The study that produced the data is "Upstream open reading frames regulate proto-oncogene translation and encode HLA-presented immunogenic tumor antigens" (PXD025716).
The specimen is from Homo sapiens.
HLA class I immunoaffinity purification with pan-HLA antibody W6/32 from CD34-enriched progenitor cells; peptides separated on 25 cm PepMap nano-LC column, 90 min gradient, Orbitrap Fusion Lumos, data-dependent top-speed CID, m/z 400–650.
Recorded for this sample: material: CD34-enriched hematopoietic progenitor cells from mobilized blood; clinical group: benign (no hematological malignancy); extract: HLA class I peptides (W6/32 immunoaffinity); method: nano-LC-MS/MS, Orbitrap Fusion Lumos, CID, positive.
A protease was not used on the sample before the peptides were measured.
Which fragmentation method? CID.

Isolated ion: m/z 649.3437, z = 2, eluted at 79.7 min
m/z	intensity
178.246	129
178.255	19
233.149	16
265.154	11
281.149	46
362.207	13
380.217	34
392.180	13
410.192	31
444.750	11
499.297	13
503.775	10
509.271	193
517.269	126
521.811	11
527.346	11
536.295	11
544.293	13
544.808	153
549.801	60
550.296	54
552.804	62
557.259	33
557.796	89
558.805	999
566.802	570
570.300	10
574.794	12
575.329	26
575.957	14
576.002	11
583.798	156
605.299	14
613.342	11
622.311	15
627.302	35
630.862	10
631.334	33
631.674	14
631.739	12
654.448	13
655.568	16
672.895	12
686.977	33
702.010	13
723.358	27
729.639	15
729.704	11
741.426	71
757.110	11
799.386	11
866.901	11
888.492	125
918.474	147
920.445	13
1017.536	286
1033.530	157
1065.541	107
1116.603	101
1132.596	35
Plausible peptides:
1) RTIQELFEVY: 0.99
PTMs: none; Chemical formula: C60H92N14O18; Monoisotopic mass: 1296.6714 Da; Precursor mass error: +1.1 ppm; Share of listed intensity explained: 48%; Backbone bonds with an ion: 5 of 9; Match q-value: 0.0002; From protein: E1A-binding protein p400 (EP400, Q96L91); Species: Homo sapiens; Precursor neutral mass: 1296.673 Da; Order taken from the database: R1-Q4, E5-L6
Fragment annotation:
- 281.15: y2
- 362.21: b6-18^2
- 392.18: y3-18
- 410.19: y3
- 444.75: b7^2
- 499.30: b4
- 509.27: b8^2
- 549.80: b9-18^2
- 550.30: b9-17^2
- 557.26: y4
- 558.81: b9^2
- 741.43: b6
- 799.39: y6
- 888.49: b7
- 1017.54: b8
- 1116.60: b9
Looks chimeric with: RTFAVTDELVF (2+), giving y2 265.15, b5 575.33, y5 622.31, y6 723.36, b8 920.45, b9 1033.53, b10 1132.60